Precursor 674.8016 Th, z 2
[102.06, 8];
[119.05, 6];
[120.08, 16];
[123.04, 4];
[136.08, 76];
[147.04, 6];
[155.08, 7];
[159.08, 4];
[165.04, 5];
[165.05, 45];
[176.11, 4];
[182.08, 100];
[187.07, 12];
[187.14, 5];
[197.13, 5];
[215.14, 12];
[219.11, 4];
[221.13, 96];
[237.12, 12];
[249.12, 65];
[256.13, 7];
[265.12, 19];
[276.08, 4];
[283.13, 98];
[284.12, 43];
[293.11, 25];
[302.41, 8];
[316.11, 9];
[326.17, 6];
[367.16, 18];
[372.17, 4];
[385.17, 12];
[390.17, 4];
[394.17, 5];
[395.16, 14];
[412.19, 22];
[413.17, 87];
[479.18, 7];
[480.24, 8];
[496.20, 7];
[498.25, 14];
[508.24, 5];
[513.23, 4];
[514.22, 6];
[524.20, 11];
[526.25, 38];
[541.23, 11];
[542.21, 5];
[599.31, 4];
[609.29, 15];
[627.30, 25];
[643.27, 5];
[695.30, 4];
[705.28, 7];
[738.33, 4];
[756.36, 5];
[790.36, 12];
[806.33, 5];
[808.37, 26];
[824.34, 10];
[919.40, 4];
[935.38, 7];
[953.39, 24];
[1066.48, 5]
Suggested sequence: TFYEPGEEITY
How sure: 0.99
Lower-ranked matches: -
Mods: none | Elemental formula: C63H85N11O22 | Monoisotopic mass: 1347.5871 Da | Mass error: +1.2 ppm | Explained intensity: 77% | Protein: Beta-2-glycoprotein 1 (APOH, P02749) | Position in protein: 39-49 | Precursor neutral mass: 1347.589 Da
Explained peaks: 102.06 -> immonium E, 120.08 -> immonium F, 136.08 -> immonium Y, 155.08 -> internal-PG, 159.08 -> internal-GE-CO, 182.08 -> y(1), 187.07 -> internal-GE, 187.14 -> internal-IT-CO, 197.13 -> internal-IT-H2O, 215.14 -> internal-IT, 221.13 -> a(2), 249.12 -> b(2), 265.12 -> y(2)-H2O, 283.13 -> y(2), 284.12 -> internal-EPG, 293.11 -> internal-YE, 316.11 -> internal-GEE, 372.17 -> internal-EEI, 390.17 -> internal-YEP, 412.19 -> b(3), 413.17 -> internal-EPGE, 513.23 -> a(4), 526.25 -> internal-PGEEI, 541.23 -> b(4), 627.30 -> internal-PGEEIT, 695.30 -> b(6), 790.36 -> y(7)-H2O, 806.33 -> b(7)-H2O, 808.37 -> y(7), 824.34 -> b(7), 919.40 -> y(8)-H2O, 935.38 -> b(8)-H2O, 953.39 -> b(8), 1066.48 -> b(9)

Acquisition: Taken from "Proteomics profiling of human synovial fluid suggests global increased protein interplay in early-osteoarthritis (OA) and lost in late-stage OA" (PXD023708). Taxonomy: Homo sapiens. The sample: material: synovial fluid; clinical group: knee osteoarthritis. Proteins were proteolysed with trypsin. The fragmentation method was HCD, and the measurements were made on Q Exactive HF-X.